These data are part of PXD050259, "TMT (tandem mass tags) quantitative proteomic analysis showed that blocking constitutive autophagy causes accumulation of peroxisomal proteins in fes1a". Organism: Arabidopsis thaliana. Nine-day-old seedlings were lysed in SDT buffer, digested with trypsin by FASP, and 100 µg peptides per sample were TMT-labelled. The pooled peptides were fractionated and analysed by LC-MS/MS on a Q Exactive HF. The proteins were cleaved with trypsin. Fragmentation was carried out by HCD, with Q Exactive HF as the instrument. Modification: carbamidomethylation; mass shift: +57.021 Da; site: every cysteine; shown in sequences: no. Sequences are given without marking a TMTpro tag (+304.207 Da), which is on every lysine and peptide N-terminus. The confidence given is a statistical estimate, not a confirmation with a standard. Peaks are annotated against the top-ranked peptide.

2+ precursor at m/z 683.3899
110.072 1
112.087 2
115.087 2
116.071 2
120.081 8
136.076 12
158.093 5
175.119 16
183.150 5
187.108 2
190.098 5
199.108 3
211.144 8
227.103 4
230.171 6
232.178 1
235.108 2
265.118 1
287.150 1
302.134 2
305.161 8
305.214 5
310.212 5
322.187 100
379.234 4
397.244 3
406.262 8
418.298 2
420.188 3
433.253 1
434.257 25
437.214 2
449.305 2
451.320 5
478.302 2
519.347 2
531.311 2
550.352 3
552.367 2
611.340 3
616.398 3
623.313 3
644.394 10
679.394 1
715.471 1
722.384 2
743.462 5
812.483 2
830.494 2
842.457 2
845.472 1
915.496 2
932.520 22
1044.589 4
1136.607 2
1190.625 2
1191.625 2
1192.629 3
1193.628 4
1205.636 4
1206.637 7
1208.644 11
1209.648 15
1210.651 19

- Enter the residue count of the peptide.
  Peptide length = 9 residues.

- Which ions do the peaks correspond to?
  175.119	y1 +R
322.187	y2 +F
437.214	y3 +D
623.313	y5 +SV
722.384	y6 +V
932.520	y8 +PL
434.257	b1 +E
531.311	b2 +P
644.394	b3 +L
743.462	b4 +V
830.494	b5 +S
1044.589	b7 +VD
158.093	y1-NH3
305.161	y2-NH3
420.188	y3-NH3
915.496	y8-NH3
812.483	b5-H2O
406.262	a1
616.398	a3
715.471	a4
183.150	internal PL-CO
187.108	internal VS
211.144	internal PL
302.134	internal SVD
310.212	internal PLV
397.244	internal PLVS
611.340	internal PLVSVD
112.087	imm. R-NH3
120.081	imm. F
305.214	cleaved tag

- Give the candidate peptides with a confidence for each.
  EPLVSVDFR
Confidence in the match: almost certain
Competing matches: -

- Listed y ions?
  y1, y2, y3, y5, y6 and y8.

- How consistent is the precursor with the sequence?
  The m/z should be 683.3885 in theory, so the error is +2.0 ppm.